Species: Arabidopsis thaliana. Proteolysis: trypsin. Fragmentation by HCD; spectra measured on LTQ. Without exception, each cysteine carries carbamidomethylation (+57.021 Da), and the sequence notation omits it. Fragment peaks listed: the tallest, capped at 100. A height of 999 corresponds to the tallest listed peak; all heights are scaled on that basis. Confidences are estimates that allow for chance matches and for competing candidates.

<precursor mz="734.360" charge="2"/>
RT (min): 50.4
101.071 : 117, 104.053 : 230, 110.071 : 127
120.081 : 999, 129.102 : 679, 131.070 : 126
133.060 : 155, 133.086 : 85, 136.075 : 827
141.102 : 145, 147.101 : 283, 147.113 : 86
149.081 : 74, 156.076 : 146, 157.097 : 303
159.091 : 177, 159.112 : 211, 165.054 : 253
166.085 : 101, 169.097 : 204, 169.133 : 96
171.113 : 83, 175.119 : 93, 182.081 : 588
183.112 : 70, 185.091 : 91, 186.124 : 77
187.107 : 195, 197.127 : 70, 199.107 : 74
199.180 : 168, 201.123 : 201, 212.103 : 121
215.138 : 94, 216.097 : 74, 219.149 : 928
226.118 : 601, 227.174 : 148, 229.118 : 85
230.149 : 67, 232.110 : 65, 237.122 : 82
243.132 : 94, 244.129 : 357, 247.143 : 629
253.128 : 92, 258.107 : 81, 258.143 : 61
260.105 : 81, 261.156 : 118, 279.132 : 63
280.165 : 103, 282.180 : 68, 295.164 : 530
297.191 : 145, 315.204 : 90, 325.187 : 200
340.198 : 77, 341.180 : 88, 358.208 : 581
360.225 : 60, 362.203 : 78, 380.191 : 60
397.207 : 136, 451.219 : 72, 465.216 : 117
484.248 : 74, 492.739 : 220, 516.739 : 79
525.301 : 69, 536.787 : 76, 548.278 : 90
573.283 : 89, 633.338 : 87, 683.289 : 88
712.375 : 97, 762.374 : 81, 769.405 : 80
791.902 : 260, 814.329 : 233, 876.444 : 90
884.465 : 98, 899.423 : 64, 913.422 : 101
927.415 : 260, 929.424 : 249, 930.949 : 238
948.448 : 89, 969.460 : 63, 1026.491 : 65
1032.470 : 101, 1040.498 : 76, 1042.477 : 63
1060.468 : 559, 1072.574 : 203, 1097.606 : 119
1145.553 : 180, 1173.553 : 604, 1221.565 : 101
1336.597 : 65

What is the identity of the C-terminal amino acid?
Tyrosine, Y.

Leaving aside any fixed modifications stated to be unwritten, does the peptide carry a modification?
No reportable modification.

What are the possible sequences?
FVLSAGHGCMLLY
Confidence in the match: 99%

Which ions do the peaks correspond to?
| m/z | ion |
|---|---|
| 120.08 | F immonium |
| 219.15 | a2+ |
| 136.08 | Y immonium |
| 247.14 | b2+ |
| 1173.55 | b11+ |
| 182.08 | y1+ |
| 1060.47 | b10+ |
| 295.16 | y2+ |
| 929.42 | b9+ |
| 104.05 | M immonium |
| 1145.55 | a11+ |
| 110.07 | H immonium |
| 465.22 | b9++ |
| 1221.57 | y11+ |
| 1032.47 | a10+ |
| 712.38 | b7+ |
| 769.41 | b8+ |
| 216.10 | SAG internal |
| 360.23 | b3+ |

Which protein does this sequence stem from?
Transketolase-1, chloroplastic (TKL-1, Q8RWV0), residues 137 to 149 (shared; other genes: 1).

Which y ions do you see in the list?
y1, y2 and y11.